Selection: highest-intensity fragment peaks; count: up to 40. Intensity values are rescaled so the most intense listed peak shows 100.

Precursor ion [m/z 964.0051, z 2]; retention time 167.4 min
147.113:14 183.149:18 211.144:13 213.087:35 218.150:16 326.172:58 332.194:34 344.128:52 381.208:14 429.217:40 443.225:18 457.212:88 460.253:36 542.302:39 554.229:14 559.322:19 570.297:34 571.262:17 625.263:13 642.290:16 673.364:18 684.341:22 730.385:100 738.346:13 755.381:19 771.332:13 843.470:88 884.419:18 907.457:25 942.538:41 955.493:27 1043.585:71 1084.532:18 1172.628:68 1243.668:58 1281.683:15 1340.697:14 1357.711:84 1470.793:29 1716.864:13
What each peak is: y1 (147.113) | a2 (183.149) | b2 (211.144) | int. PD (213.087) | y2 (218.150) | b3 (326.172) | y3 (332.194) | int. PDM (344.128) | a4 (429.217) | y4-NH3 (443.225) | b4 (457.212) | y4 (460.253) | a5 (542.302) | y5 (559.322) | b5 (570.297) | int. PDMLNA (642.290) | y6 (673.364) | b6 (684.341) | y7 (730.385) | b7-NH3 (738.346) | b7 (755.381) | y8 (843.470) | b8 (884.419) | y17++ (907.457) | y9 (942.538) | parent-NH3++ (955.493) | y10 (1043.585) | b10 (1084.532) | y11 (1172.628) | y12 (1243.668) | y13 (1357.711) | y14 (1470.793) | y16 (1716.864)
Sequence: LPDMLNAETVLGNVQNAK
ID confidence: 0.99
Calculated monoisotopic mass: 1925.9881 Da
Share of listed intensity explained: 93%
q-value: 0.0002
Organism: Gallus gallus

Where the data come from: Experimental condition: organism: Gallus gallus; fraction: high-pH fraction 7. Peptides were produced with trypsin as the protease. Acquisition: HCD on Q Exactive.